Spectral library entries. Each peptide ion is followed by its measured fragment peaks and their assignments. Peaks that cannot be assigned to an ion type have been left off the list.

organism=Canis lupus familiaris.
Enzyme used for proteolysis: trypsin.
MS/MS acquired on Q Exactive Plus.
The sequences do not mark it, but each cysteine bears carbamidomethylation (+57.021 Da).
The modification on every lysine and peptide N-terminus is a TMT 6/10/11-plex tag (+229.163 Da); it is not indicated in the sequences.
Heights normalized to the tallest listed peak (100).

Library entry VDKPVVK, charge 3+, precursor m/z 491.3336
230.170	100	tag ion
301.243	9	a1
329.238	11	b1
376.276	28	y1
401.266	7	b3^2
444.265	29	b2
475.344	11	y2
485.329	7	precursor-18^3
499.326	11	b5^2
514.865	21	y5^2
572.377	5	y6^2
671.466	18	y4
Probability: 0.99

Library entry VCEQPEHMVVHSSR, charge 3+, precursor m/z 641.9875
102.055	5	imm(E)
110.072	100	imm(H)
133.043	7	imm(C(cam))
158.092	6	y1-17
175.119	22	y1
230.170	38	tag ion
237.134	5	int. VH
329.239	7	b1
486.241	7	y4
489.271	8	b2
555.267	10	b7^2
585.308	10	y5
590.316	8	a3
618.315	12	b3
684.379	14	y6
746.372	17	b4
815.419	12	y7
952.476	5	y8
972.469	12	b6
Probability: 0.99

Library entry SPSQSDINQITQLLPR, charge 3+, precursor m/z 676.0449
101.071	21	imm(Q)
175.119	32	y1
230.113	21	int. TQ
230.170	71	tag ion
243.109	17	int. NQ
255.145	27	y2-17
272.171	69	y2
317.203	29	b1
343.197	17	int. QIT
385.255	22	y3
483.274	14	b3-18
498.341	14	y4
501.285	21	b3
626.394	12	y5
629.343	18	b4
727.445	65	y6
831.404	100	b6
840.534	26	y7
944.490	17	b7
968.594	10	y8
1058.533	10	b8
1082.626	17	y9
Probability: 0.99

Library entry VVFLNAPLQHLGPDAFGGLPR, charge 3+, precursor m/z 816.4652
101.071	15	imm(Q)
110.072	100	imm(H)
120.081	59	imm(F)
175.119	20	y1
183.149	19	int. PL-28
211.144	11	int. PL
230.170	83	tag ion
255.146	14	y2-17
272.173	10	y2
301.243	10	a1
329.238	19	b1
339.202	11	int. PLQ
428.307	19	b2
575.376	27	b3
688.461	19	b4
717.405	26	y7
802.502	34	b5
873.540	43	b6
929.481	14	y9
986.504	49	y10
1099.594	20	y11
1211.732	11	b9
1236.651	13	y12
Probability: 0.99

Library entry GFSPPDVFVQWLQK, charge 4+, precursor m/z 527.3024
101.071	17	imm(Q)
120.081	100	imm(F)
159.092	65	imm(W)
213.086	16	int. PD
228.134	8	int. VQ
230.170	37	tag ion
287.191	9	b1
310.138	14	int. PPD
312.156	10	int. PDV
376.275	38	y1
406.264	15	a2
434.262	24	b2
487.308	15	y2-17
493.298	17	a3
503.282	23	b3-18
504.336	53	y2
521.293	64	b3
617.420	19	y3
803.492	9	y4
830.423	35	b6
929.504	16	b7
Probability: 0.99